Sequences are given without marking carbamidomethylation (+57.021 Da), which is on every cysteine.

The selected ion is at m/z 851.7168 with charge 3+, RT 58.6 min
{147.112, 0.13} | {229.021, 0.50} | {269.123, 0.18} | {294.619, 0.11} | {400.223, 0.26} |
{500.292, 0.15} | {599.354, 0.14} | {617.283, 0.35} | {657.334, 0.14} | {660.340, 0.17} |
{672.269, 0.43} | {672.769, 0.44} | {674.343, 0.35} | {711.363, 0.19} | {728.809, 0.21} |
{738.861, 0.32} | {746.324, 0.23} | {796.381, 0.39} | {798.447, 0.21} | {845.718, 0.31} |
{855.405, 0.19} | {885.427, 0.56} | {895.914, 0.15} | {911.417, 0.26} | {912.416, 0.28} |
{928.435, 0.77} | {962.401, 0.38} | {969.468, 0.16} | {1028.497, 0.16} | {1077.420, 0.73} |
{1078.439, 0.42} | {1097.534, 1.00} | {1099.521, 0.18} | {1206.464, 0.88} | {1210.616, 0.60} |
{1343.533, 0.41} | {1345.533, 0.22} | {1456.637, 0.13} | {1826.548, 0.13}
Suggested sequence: [-17.0265]-QRFPAQGSIEIHEDSEEGCPQR - 0.90
Share of listed intensity explained: 62%
Bond coverage: 10 of 21
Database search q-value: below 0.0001
Species: Homo sapiens
Order not fixed by the main ion series: Q1-Q6, G7-S8, I9-E10, S15-E16, G18-C19, P20-R22
Peak annotations:
- 400.22: y3
- 617.28: y5
- 746.32: y6
- 962.40: y8
- 1077.42: y9
- 1206.46: y10
- 1343.53: y11
- 672.27: y11++
- 1456.64: y12
- 728.81: y12++
- 711.36: b6
- 855.41: b8
- 1097.53: b10
- 1210.62: b11
- 674.34: b12++
- 738.86: b13++
- 796.38: b14++
- 895.91: b16-NH3++
- 845.72: p-H2O+++
- 672.77: y11++ iso1

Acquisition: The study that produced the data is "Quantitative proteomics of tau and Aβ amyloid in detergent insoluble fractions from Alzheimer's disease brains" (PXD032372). In terms of species, the sample is from Homo sapiens. Conditions of this sample: material: frontal cortex; clinical group: Alzheimer's disease. Digestion of the proteins employed trypsin. Instrument used: Orbitrap Eclipse. Fragmentation used: HCD.